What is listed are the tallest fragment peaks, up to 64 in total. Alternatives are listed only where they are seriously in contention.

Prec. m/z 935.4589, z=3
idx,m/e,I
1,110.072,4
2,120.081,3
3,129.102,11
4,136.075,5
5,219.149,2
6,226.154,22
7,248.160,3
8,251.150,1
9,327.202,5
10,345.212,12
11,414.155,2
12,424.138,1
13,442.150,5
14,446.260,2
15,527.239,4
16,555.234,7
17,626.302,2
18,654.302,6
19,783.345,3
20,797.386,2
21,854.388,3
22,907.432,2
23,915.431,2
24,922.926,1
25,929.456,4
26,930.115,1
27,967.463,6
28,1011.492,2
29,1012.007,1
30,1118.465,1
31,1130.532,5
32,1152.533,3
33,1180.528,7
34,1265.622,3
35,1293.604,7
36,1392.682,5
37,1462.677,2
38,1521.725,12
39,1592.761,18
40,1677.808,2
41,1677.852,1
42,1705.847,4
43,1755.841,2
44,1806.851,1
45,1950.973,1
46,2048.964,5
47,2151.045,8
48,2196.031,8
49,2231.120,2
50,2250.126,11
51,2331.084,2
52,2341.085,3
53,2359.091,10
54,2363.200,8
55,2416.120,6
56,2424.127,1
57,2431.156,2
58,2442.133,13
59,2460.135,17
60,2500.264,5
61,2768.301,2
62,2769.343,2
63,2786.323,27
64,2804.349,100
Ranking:
- C(cam)GSHLVEALYLVC(cam)GERGFFYTPKT [almost certain, 99%]
PTMs: carbamidomethylation on C1 and carbamidomethylation on C13
Elemental formula: C127H190N32O36S2
Calculated monoisotopic mass: 2803.3462 Da
Share of listed intensity explained: 63%
Backbone bonds with an ion: 14 of 23
Observed mass: 2803.355 Da
Order not shown by the fragments: C1-S3, L11-V12, C13-F18, K23-T24
Fragment annotation: 110.07: imm. H, 120.08: imm. F, 136.08: imm. Y, 248.16: y2, 327.20: y3-18, 345.21: y3, 414.16: a4, 424.14: b4-18, 442.15: b4, 446.26: y4, 527.24: a5, 555.23: b5, 654.30: b6, 783.35: b7, 854.39: b8, 929.46: precursor-18^3, 967.46: b9, 1130.53: b10, 1462.68: y12, 1950.97: y16, 2048.96: b18, 2151.05: y18, 2196.03: b19, 2250.13: y19, 2341.09: b20-18, 2359.09: b20, 2363.20: y20, 2442.13: b21-18, 2460.14: b21, 2500.26: y21, 2804.35: precursor

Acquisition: Species listed for the study: Homo sapiens and Mus musculus. Protease treatment was omitted before the peptides were measured. MS used: Q Exactive.